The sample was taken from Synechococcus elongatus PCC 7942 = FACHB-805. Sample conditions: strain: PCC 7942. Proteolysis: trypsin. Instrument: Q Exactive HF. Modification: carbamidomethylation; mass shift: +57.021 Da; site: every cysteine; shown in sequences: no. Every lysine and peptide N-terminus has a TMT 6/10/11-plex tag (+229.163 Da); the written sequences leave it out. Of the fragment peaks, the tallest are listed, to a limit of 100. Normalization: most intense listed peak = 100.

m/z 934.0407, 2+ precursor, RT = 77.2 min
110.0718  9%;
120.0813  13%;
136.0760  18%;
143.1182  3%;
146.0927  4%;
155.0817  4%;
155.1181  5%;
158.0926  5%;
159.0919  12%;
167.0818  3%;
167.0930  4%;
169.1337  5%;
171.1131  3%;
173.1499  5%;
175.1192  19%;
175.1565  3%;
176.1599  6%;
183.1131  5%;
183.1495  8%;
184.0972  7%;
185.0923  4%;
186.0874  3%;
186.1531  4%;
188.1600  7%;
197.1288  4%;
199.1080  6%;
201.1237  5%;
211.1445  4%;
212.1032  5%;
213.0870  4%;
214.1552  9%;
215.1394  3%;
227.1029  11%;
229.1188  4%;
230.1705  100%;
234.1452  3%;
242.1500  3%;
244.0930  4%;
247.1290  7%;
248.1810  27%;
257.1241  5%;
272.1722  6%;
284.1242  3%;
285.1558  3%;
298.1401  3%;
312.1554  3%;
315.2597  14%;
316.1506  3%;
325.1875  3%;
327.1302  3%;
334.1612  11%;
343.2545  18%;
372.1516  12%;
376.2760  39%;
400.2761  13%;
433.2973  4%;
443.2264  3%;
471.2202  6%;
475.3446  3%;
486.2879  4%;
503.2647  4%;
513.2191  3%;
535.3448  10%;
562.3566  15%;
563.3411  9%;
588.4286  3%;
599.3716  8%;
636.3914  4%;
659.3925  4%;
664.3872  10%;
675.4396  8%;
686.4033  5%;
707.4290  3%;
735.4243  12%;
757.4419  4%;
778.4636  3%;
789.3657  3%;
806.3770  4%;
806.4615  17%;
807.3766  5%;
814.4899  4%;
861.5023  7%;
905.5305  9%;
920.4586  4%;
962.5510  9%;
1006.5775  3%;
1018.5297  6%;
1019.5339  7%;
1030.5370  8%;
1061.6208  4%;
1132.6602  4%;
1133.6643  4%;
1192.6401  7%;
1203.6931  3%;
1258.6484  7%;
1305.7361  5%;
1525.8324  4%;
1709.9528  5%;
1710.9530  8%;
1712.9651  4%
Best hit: LGYTAAVTGELWK (confident)
Elemental formula: C82[13C]8H141N17[15N]2O23; Monoisotopic mass: 1866.0657 Da; Precursor mass error: +0.6 ppm; Share of listed intensity explained: 48%; Backbone bonds with an ion: 11 of 12; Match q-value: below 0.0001; From protein: Nitrate/nitrite binding protein NrtA (nrtA, P38043); Location: 251-263; Protein's organism: Synechococcus elongatus; Measured neutral mass: 1866.067 Da
Ions assigned: 136.0760: Imm-Y; 159.0919: Imm-W; 230.1705: tag ion; 242.1500: int(AAV); 315.2597: a1; 343.2545: b1; 376.2760: y1; 400.2761: b2; 535.3448: a3; 562.3566: y2; 563.3411: b3; 636.3914: a4; 664.3872: b4; 675.4396: y3; 707.4290: a5; 735.4243: b5; 778.4636: a6; 806.4615: b6; 861.5023: y5; 905.5305: b7; 962.5510: y6; 1006.5775: b8; 1061.6208: y7; 1132.6602: y8; 1133.6643: y8 13C; 1192.6401: b10; 1203.6931: y9; 1305.7361: b11